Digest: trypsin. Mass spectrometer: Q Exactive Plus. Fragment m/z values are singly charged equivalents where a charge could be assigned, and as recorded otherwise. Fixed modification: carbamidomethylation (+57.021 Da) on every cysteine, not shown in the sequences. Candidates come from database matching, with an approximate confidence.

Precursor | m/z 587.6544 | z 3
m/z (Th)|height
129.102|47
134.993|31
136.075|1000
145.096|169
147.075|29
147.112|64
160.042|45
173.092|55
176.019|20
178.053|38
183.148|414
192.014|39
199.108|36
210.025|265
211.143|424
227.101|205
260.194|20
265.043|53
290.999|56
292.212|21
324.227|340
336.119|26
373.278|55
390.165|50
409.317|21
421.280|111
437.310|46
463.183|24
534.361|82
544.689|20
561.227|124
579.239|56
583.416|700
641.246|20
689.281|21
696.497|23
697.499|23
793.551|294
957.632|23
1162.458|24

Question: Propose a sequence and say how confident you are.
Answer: TADGYAPEYPLPLIIK (prob. 99%)

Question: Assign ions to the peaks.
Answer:
mz,ion
136.08,imm Y
583.42,y_5
211.14,internal-PL
183.15,internal-PL-CO
324.23,internal-LPL
793.55,y_7
227.10,internal-PE
145.10,a_2
561.23,b_6-H2O
421.28,internal-PLPL
534.36,internal-PLPLI
147.11,y_1
579.24,b_6
373.28,y_3
173.09,b_2
390.17,internal-PEY
129.10,y_1-H2O
437.31,internal-LPLI
199.11,internal-PE-CO
336.12,internal-DGY
696.50,y_6
292.21,y_5 2+
260.19,y_2

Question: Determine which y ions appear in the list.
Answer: y1, y2, y3, y5, y6 and y7.

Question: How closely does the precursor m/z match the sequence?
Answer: Since the calculated m/z is 587.6538, the error works out to +1.0 ppm.